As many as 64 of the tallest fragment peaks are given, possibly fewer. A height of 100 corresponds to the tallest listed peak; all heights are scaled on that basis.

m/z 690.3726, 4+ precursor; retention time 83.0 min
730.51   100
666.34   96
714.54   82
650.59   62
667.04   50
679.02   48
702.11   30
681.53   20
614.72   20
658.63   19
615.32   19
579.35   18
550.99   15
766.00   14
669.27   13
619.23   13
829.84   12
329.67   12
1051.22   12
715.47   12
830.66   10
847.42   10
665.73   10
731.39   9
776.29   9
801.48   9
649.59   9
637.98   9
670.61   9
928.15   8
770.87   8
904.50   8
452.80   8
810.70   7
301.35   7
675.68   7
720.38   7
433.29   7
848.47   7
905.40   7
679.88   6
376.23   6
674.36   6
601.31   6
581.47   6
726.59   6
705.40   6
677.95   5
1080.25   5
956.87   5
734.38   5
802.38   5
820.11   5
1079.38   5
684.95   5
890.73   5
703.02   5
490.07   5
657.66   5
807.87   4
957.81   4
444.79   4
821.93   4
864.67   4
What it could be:
  [+229.1629]-GYP[+15.9949]GNIGPVGAAGAP[+15.9949]GPHGP[+15.9949]VGPAGK[+229.1629] (confidence 0.35)
  [+229.1629]-GYP[+15.9949]GNIGPVGAAGAP[+15.9949]GP[+15.9949]HGPVGPAGK[+229.1629] (confidence 0.35)
  something else (confidence 0.30)
Precursor neutral mass: 2757.461 Da
Peaks accounted for (top candidate): 730.51 (y14++); 666.34 (y12++); 714.54 (b14++); 650.59 (b12++); 679.02 (b13++); 702.11 (y13++); 658.63 (y5); 550.99 (b9++); 766.00 (y15++); 619.23 (y19+++); 829.84 (y17++); 329.67 (y5++); 1051.22 (b21++); 847.42 (b6); 801.48 (y16++); 928.15 (y19++); 770.87 (b15++); 904.50 (b7); 301.35 (y4++); 433.29 (y2); 848.47 (b6 isotope); 376.23 (y1); 601.31 (y4); 734.38 (b5)

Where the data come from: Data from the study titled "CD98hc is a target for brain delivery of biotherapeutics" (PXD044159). Species: Homo sapiens. Digestion protease: trypsin. Instrument: Orbitrap Fusion (fragmentation by CID). Fragment masses are of low resolution, good to about 0.5 m/z.